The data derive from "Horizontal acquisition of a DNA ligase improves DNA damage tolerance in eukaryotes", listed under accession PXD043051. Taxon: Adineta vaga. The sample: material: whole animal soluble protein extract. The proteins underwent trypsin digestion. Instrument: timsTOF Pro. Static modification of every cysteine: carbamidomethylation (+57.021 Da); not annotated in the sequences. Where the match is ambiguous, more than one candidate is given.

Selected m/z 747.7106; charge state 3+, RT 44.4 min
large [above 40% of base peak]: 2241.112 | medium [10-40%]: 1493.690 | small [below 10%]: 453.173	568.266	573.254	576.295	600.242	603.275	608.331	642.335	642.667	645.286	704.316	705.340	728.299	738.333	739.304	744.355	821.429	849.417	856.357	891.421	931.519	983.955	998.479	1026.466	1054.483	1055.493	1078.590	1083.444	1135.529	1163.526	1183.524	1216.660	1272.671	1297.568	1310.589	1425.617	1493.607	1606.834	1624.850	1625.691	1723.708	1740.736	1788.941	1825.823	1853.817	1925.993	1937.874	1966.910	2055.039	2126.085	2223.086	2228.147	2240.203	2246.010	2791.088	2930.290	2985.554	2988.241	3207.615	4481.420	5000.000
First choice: DAEHFQQIGHFDSNNILKK
Probability: 99%
PTMs: none; Formula: C99H149N29O31; Precursor mass error: +5.6 ppm; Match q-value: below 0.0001; Precursor neutral mass: 2240.110 Da; Residues whose order the peaks leave open: S13-N15
Assignments: p (2241.112) | b15 (1740.736) | y17 (2055.039) | y16 (1925.993) | y15 (1788.941) | b16 (1853.817) | b10 (1163.526) | y11 (1272.671) | y9 (1078.590) | b17 (1966.910) | a10 (1135.529) | y16^3 (642.667) | y8 (931.519) | y18 (2126.085) | b11 (1310.589) | y10^2 (608.331) | b17^2 (983.955) | b9 (1026.466) | b12 (1425.617) | y14-NH3 (1624.850) | b4 (453.173) | b6 (728.299) | b7 (856.357) | b15-NH3 (1723.708) | a16 (1825.823) | b5 (600.242) | b10-H2O^2 (573.254)